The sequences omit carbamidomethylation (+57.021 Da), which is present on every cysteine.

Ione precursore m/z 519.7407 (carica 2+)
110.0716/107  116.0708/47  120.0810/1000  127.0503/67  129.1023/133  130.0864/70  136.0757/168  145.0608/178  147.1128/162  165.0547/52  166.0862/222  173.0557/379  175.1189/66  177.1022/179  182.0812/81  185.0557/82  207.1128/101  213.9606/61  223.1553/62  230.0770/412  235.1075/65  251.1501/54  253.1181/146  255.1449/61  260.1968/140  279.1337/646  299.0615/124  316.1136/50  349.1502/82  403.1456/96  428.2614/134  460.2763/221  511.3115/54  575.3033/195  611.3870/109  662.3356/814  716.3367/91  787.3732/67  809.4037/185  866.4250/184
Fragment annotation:
- 120.0810: Imm-F
- 662.3356: y6
- 230.0770: b3
- 173.0557: b2
- 460.2763: y4
- 575.3033: y5
- 809.4037: y7
- 866.4250: y8
- 145.0608: a2
- 147.1128: y1
- 260.1968: y2
- 129.1023: y1-H2O
- 207.1128: int. FS-CO
- 403.1456: int. SDGE(me)
- 349.1502: int. GGFS
- 130.0864: y1-NH3
- 235.1075: int. FS
- 316.1136: int. DGE(me)
Candidate: DGGFSDGE(me)LK
Certainty: probable, 85%
Competing matches: none
Mods: methylation on E8; Elemental formula: C44H67N11O18; Precursor mass error: +0.3 ppm; Bond coverage: 7 of 9; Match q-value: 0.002

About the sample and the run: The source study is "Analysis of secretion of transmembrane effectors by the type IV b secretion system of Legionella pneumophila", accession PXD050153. Biological source: Legionella pneumophila. The peptides result from digestion with trypsin. Instrument and fragmentation method: Q Exactive, HCD.